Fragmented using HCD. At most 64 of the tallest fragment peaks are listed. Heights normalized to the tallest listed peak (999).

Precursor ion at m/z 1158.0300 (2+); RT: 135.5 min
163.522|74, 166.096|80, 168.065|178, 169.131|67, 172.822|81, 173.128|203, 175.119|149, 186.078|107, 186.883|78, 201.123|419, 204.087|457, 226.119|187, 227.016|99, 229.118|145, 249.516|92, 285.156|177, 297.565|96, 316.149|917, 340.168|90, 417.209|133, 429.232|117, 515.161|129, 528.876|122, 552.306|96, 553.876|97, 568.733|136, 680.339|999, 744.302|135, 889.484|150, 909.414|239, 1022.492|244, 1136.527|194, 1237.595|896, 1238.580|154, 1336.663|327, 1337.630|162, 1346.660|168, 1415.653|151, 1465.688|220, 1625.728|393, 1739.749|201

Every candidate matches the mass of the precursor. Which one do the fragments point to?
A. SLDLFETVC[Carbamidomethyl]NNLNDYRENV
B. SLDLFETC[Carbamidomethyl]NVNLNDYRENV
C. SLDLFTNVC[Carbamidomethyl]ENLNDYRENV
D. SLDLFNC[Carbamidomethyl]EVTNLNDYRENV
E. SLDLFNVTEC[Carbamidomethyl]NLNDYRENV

Answer: D
Matching the b and y ions to the spectrum gives 8 for A, 8 for B, 8 for C, 12 for D and 9 for E.

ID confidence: 99%
Identified fragments:
173.128 → a(2)
201.123 → b(2)
229.118 → int(LD)
316.149 → b(3)
429.232 → b(4)
680.339 → y(5)
909.414 → y(7)
1022.492 → y(8)
1136.527 → y(9)
1237.595 → y(10)
1336.663 → y(11)
1465.688 → y(12)
1625.728 → y(13)
1739.749 → y(14)